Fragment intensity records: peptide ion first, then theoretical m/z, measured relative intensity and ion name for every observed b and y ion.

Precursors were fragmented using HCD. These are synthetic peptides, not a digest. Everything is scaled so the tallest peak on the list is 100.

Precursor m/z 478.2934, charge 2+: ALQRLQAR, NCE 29
175.119, int 100 y1
185.128, int 36 b2
246.156, int 17 y2
355.719, int 7 b6^2
374.215, int 21 y3
386.233, int 7 y6^2
469.288, int 32 b4
487.299, int 50 y4
710.431, int 27 b6
781.468, int 62 b7

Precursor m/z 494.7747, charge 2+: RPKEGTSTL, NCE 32
132.102, int 55 y1
233.150, int 100 y2
254.161, int 57 b2
378.704, int 23 b7^2
429.227, int 24 b8^2
568.320, int 15 b5
669.368, int 60 b6
756.400, int 49 b7
857.448, int 51 b8

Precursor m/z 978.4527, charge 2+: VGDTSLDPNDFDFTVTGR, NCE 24
175.119, int 3 y1
232.140, int 7 y2
272.124, int 3 b3
333.188, int 17 y3
373.172, int 11 b4
432.257, int 7 y4
460.204, int 7 b5
533.304, int 7 y5
573.288, int 12 b6
634.799, int 6 y11^2
680.373, int 7 y6
688.315, int 52 b7
692.312, int 2 y12^2
792.370, int 1 y14^2
795.400, int 8 y7
842.894, int 2 y15^2
900.408, int 2 y16^2
942.468, int 10 y8
1014.437, int 3 b10
1057.495, int 4 y9
1161.506, int 2 b11
1171.538, int 2 y10
1268.591, int 100 y11
1276.533, int 2 b12
1383.618, int 40 y12
1423.601, int 2 b13
1496.702, int 9 y13
1524.649, int 2 b14
1583.734, int 6 y14

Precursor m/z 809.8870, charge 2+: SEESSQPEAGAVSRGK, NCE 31
204.134, int 1 y2
217.082, int 15 b2
346.124, int 11 b3
360.235, int 1 y3
433.157, int 9 b4
447.267, int 7 y4
486.267, int 5 y10^2
520.189, int 4 b5
546.336, int 4 y5
550.296, int 2 y11^2
593.812, int 3 y12^2
617.373, int 3 y6
637.328, int 9 y13^2
648.247, int 8 b6
674.394, int 12 y7
701.850, int 13 y14^2
745.300, int 1 b7
745.432, int 10 y8
766.371, int 1 y15^2
874.474, int 3 y9
945.380, int 1 b9
971.527, int 100 y10
1002.401, int 1 b10
1073.438, int 1 b11
1099.585, int 7 y11
1172.507, int 1 b12
1186.617, int 6 y12
1273.650, int 4 y13
1402.692, int 2 y14
1415.640, int 1 b14

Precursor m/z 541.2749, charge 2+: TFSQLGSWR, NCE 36
175.119, int 11 y1
249.123, int 21 b2
336.155, int 3 b3
361.198, int 4 y2
448.230, int 5 y3
464.214, int 1 b4
505.252, int 48 y4
577.298, int 1 b5
618.336, int 38 y5
746.394, int 16 y6
833.426, int 100 y7
980.495, int 3 y8

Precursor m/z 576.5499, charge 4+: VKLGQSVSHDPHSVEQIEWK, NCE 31
147.113, int 17 y1
228.171, int 26 b2
333.192, int 44 y2
341.255, int 10 b3
429.226, int 4 b12^3
462.235, int 4 y3
526.280, int 47 b10^2
534.274, int 3 b15^3
575.319, int 10 y4
576.960, int 11 b16^3
578.293, int 24 y9^2
613.367, int 3 b6
626.820, int 100 y10^2
654.982, int 10 y17^3
692.676, int 22 y18^3
703.377, int 10 y5
735.375, int 5 y19^3
736.386, int 16 b14^2
752.863, int 13 y12^2
796.379, int 20 y13^2
800.908, int 4 b15^2
832.420, int 21 y6
845.913, int 5 y14^2
864.937, int 9 b16^2
889.429, int 17 y15^2
931.488, int 14 y7
981.969, int 9 y17^2
1018.520, int 37 y8
1051.553, int 5 b10
1252.632, int 9 y10

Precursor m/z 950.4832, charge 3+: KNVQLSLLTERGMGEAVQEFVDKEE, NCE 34
148.060, int 41 y1
243.145, int 42 b2
277.103, int 13 y2
342.214, int 45 b3
405.198, int 100 y3
470.272, int 15 b4
520.225, int 84 y4
583.356, int 17 b5
619.293, int 49 y5
641.878, int 9 b11^2
670.388, int 9 b6
735.909, int 12 b13^2
766.362, int 24 y6
828.941, int 31 b15^2
864.459, int 70 b16^2
913.993, int 51 b17^2
978.023, int 21 b18^2
1023.463, int 10 y8
1042.544, int 59 b19^2
1090.531, int 12 y19^2
1116.078, int 23 b20^2
1134.047, int 34 y20^2
1165.612, int 17 b21^2
1190.589, int 15 y21^2
1193.568, int 15 y10
1223.126, int 20 b22^2
1254.618, int 23 y22^2
1304.152, int 16 y23^2
1361.174, int 11 y24^2